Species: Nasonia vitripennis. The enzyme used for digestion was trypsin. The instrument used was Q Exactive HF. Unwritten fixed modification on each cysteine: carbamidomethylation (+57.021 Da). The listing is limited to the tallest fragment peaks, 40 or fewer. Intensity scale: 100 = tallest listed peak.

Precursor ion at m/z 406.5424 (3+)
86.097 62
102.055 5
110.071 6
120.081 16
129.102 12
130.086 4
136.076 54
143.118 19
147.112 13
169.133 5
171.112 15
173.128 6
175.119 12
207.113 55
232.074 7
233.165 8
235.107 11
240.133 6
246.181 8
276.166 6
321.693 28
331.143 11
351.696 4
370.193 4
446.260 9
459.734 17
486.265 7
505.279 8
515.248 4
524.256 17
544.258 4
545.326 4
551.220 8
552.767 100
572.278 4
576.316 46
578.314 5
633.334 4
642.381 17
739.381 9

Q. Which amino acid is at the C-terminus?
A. R = arginine.

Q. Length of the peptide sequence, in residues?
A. Residue count: 10.

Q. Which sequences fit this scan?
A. LGESEIERER
Match confidence: near certain

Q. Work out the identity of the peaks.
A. immonium L/I (86.097), immonium E (102.055), a2 (143.118), b2 (171.112), y1 (175.119), y5++ (351.696), y7++ (459.734), y8-H2O++ (515.248), y8++ (524.256), y9-NH3++ (544.258), y9++ (552.767), y4-NH3 (572.278)

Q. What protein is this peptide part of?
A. Mitochondrial-processing peptidase subunit beta (100115333, A0A7M6UG10), residues 153 to 162.